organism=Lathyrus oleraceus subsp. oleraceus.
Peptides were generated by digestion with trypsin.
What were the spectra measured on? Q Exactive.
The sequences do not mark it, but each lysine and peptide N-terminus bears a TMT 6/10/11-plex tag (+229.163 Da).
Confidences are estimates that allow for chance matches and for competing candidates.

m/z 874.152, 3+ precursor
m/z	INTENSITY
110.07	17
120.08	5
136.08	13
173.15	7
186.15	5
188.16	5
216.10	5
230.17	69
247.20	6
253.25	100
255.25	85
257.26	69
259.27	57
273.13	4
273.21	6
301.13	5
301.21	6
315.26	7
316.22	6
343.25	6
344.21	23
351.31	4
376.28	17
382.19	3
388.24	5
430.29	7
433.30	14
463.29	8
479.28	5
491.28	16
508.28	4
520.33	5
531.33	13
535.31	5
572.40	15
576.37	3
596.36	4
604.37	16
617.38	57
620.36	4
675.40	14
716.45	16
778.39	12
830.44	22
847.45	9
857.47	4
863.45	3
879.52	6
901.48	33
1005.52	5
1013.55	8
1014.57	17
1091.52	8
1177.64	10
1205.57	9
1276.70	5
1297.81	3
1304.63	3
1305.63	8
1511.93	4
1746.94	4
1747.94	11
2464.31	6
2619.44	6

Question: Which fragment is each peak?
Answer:
376.28  y1 +K
433.30  y2 +G
520.33  y3 +S
617.38  y4 +P
716.45  y5 +V
879.52  y6 +Y
343.25  b1 +I
430.29  b2 +S
531.33  b3 +T
830.44  b6 +PSD
901.48  b7 +A
1014.57  b8 +I
1177.64  b9 +Y
1276.70  b10 +V
315.26  a1
110.07  imm. H
136.08  imm. Y
230.17  cleaved tag

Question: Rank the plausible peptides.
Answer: ISTPSDAIYVGLGTHYVPSGK [99%]